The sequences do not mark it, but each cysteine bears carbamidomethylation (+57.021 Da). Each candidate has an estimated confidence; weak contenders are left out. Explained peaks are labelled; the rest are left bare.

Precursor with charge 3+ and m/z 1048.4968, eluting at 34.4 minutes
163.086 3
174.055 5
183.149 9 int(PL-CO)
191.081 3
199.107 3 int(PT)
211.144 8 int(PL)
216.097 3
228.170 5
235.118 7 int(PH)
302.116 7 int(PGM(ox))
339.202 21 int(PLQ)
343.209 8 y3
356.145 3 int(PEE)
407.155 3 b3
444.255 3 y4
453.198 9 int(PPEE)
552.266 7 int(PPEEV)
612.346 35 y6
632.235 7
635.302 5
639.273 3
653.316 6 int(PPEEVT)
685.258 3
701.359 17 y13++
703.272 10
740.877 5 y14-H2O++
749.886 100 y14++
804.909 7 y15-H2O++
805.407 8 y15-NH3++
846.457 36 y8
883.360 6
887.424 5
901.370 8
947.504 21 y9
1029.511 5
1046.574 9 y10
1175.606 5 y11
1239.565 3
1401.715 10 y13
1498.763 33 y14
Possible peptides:
1) ESW(kyn)PGM(ox)GSGEAPTPLQPPEEVTPHPATPAR (confidence 0.30)
2) ESW(kyn)P(ox)GMGSGEAPTPLQPPEEVTPHPATPAR (confidence 0.10)
The peaks do not settle the modification site.
Precursor neutral mass: 3142.469 Da

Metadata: Sample origin: Homo sapiens. Recorded for this sample: material: purified recombinant KIF1C-GFP with PTPN21 FERM domain; treatment: PTPN21 FERM domain; salt: 150 mM NaCl. The protease here was trypsin. Spectra from Orbitrap Fusion.